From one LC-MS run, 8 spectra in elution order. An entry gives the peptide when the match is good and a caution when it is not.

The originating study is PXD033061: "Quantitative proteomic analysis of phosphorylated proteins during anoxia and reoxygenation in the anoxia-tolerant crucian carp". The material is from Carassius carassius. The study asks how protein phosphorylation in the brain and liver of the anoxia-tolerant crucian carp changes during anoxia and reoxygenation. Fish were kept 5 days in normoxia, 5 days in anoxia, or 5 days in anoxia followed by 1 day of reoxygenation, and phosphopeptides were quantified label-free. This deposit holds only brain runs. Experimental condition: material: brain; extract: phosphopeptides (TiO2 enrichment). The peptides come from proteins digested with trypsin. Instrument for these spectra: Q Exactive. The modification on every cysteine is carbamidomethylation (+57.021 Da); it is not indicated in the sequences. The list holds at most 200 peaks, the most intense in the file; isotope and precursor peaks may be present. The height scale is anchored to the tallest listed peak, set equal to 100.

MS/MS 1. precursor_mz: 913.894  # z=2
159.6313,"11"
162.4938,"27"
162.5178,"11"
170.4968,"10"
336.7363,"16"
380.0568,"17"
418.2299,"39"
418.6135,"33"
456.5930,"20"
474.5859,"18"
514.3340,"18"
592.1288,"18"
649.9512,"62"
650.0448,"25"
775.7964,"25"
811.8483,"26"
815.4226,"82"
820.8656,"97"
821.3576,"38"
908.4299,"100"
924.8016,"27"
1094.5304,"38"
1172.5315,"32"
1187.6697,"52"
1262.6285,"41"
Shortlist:
1) DAPNS(ph)PASVASSGSTPSSK [90%]
Modified residues: phosphorylation on S5 | Chemical formula: C70H116N21O34P | Calculated monoisotopic mass: 1825.7731 Da | Neutral mass: 1825.773 Da
Peaks accounted for: 418.23 y4 | 811.85 y17-H2O(2+) | 820.87 y17(2+) | 908.43 y10 | 1094.53 y12 | 1262.63 y14

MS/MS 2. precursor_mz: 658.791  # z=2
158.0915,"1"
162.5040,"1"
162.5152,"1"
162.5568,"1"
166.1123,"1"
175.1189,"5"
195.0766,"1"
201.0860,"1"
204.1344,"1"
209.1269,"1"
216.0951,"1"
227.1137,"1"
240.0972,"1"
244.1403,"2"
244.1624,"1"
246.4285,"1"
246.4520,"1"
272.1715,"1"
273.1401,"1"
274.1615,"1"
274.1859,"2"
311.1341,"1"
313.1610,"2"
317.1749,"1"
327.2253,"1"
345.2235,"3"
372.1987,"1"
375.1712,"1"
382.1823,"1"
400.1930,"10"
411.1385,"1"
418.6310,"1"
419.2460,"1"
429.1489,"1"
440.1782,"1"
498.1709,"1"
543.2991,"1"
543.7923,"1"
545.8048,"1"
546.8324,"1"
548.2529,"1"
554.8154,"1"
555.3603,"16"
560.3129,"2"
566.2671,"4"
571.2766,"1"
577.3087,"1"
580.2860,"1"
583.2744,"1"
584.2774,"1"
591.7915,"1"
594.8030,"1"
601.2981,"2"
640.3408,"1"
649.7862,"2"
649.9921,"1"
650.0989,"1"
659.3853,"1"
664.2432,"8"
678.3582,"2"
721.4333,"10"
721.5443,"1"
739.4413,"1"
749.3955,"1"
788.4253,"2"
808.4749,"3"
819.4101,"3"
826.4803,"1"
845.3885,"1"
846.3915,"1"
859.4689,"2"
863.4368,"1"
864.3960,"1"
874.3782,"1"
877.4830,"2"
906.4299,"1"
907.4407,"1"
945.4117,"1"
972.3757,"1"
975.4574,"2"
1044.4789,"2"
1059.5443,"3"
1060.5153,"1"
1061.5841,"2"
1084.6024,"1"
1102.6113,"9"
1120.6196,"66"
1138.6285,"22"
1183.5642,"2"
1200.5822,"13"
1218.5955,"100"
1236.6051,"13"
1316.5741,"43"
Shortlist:
1) RSS(ph)SGLCVSQR [80%]
2) RSSS(ph)GLCVSQR [10%]
The site of the modification is ambiguous.
From protein: PC4 and SFRS1-interacting protein-like isoform X1 (LOC113041661, A0A6P6J9L6) | Neutral mass: 1315.567 Da
Peaks accounted for under the best match: 158.09 y1-NH3 | 175.12 y1 | 227.11 b2-NH3 | 244.14 b2 | 313.16 b3-H3PO4 | 372.20 y3-H2O | 400.19 b4-H3PO4 | 411.14 b3 | 498.17 b4 | 649.79 p-H2O(2+) | 819.41 y7 | 906.43 y8 | 907.44 y8 13C | 975.46 y9-H3PO4 | 1044.48 b10-H3PO4 | 1316.57 p

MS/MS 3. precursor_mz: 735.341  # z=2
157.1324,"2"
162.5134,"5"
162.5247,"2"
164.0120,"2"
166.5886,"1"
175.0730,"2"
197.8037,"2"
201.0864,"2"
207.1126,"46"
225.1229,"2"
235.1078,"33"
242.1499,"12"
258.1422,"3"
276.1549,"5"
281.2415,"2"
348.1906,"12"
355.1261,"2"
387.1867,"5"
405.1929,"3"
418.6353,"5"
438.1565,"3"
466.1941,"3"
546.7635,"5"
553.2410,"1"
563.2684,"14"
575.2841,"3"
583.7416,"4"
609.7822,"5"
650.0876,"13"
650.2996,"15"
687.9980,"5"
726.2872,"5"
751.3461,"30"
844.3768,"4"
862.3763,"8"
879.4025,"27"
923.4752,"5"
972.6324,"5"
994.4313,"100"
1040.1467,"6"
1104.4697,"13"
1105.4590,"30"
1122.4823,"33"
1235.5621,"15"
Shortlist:
1) SFLQDQTSSAEEK [99%]
Modified residues: none | Chemical formula: C61H96N16O26 | Calculated monoisotopic mass: 1468.6682 Da | From protein: Microtubule-associated protein 1B-like isoform X1 (LOC113066880, A0A6P6ME03) | Neutral mass: 1468.667 Da
Peaks accounted for: 201.09 int(AE) | 207.11 a2 | 235.11 b2 | 242.15 int(LQ) | 258.14 y2-H2O | 276.15 y2 | 348.19 b3 | 387.19 y3-H2O | 405.19 y3 | 553.24 y10-NH3(2+) | 563.27 y5 | 609.78 y11-NH3(2+) | 650.30 y6 | 751.35 y7 | 862.38 y8-NH3 | 879.40 y8 | 994.43 b9 | 1104.47 y10-H2O | 1105.46 y10-NH3 | 1122.48 y10 | 1235.56 y11

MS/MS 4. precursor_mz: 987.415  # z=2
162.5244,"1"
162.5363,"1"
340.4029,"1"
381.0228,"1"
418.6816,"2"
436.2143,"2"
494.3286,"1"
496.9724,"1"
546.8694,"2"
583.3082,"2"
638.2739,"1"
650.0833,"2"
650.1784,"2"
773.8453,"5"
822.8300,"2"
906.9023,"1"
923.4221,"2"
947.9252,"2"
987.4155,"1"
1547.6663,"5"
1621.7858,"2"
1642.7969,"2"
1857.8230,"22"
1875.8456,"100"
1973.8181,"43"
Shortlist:
1) SLEPRPWS(ph)STDSDSSSR [35%]
2) SLEPRPWSS(ph)TDSDSSSR [30%]
3) SLEPRPWSST(ph)DSDSSSR [20%]
4) S(ph)LEPRPWSSTDSDSSSR [5%]
The site of the modification is ambiguous.
Neutral mass: 1972.815 Da
Peaks accounted for under the best match: 436.21 y4 | 583.31 b5 | 638.27 y6 | 773.85 y14-H3PO4(2+) | 822.83 y14(2+) | 987.42 p(2+) | 1973.82 p

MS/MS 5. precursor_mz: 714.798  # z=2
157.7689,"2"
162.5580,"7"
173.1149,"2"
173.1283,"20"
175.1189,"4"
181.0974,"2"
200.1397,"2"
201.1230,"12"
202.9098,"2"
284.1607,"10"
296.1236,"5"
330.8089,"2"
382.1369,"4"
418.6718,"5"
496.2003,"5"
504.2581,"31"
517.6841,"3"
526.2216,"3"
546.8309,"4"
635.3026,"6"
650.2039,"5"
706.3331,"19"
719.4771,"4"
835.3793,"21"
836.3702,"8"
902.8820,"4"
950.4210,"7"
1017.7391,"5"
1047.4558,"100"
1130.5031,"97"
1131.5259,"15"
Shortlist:
1) TVT(ph)PDEAMPTMR [99%]
Modified residues: phosphorylation on T3 | Chemical formula: C55H94N15O23PS2 | Calculated monoisotopic mass: 1427.5826 Da | Neutral mass: 1427.581 Da
Peaks accounted for: 173.13 a2 | 175.12 y1 | 201.12 b2 | 284.16 b3-H3PO4 | 382.14 b3 | 504.26 y4 | 635.30 y5 | 706.33 y6 | 835.38 y7 | 1047.46 y9 | 1130.50 y10-H3PO4

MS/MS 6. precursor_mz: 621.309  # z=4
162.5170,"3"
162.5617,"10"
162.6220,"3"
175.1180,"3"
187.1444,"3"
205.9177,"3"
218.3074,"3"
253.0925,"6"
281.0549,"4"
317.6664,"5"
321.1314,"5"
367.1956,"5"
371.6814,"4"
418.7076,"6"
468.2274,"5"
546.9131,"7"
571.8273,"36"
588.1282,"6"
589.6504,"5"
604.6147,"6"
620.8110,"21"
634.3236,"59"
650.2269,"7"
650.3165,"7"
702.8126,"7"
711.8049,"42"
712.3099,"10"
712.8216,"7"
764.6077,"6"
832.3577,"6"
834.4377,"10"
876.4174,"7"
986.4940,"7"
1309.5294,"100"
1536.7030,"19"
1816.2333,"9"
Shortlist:
1) DHSDATVHSTEELLITVPAMTSK [90%]
Modified residues: none | Chemical formula: C105H172N28O39S | Calculated monoisotopic mass: 2481.2057 Da | Neutral mass: 2481.207 Da
Peaks accounted for: 253.09 b2 | 317.67 y6(2+) | 367.20 y7(2+) | 634.32 y6 | 702.81 b13-H2O(2+) | 711.80 b13(2+) | 712.31 b13(2+) 13C | 834.44 y8 | 1309.53 b12

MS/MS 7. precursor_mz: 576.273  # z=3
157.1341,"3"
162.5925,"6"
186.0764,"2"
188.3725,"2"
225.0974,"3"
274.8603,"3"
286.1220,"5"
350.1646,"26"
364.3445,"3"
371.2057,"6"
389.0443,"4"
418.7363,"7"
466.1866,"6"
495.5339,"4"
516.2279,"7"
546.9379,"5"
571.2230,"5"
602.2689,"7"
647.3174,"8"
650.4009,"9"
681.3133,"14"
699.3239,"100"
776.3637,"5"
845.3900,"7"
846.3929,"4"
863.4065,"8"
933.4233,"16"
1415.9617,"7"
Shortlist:
1) LPMGFTFSFPCAHSK [90%]
Modified residues: only the fixed ones | Chemical formula: C80H115N19O20S2 | Calculated monoisotopic mass: 1725.8007 Da | From protein: hexokinase (LOC113057139, A0A6P6L677) | Neutral mass: 1725.797 Da
Peaks accounted for: 225.10 int(HS) | 286.12 int(PMG) | 350.16 y6(2+) | 371.21 y3 | 466.19 int(PCAH) | 602.27 y5 | 647.32 b6 | 681.31 y6-H2O | 699.32 y6 | 863.41 b8-H2O | 933.42 y8

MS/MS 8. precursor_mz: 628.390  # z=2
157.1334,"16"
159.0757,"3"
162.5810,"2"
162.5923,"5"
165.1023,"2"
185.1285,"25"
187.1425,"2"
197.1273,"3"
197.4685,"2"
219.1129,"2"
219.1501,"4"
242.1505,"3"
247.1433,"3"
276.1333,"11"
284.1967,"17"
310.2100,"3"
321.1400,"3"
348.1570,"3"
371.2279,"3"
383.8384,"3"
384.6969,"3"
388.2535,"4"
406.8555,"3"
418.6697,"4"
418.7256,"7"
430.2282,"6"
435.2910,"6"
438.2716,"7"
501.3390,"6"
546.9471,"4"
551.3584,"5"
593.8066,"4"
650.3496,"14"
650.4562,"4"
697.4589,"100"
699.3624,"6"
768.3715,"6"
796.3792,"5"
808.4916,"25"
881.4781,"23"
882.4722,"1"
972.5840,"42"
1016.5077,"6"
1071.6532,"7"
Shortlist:
1) ALVFQPVIQLK [99%]
Modified residues: none | Chemical formula: C61H102N14O14 | Calculated monoisotopic mass: 1254.7700 Da | Neutral mass: 1254.765 Da
Peaks accounted for: 157.13 a2 | 185.13 b2 | 197.13 int(PV) | 219.15 int(VF-CO) | 242.15 int(IQ) | 247.14 int(VF) | 276.13 int(FQ) | 284.20 b3 | 310.21 int(PVI) | 371.23 y3-NH3 | 388.25 y3 | 438.27 int(QPVI) | 501.34 y4 | 697.46 y6 | 808.49 y7-NH3 | 972.58 y8 | 1071.65 y9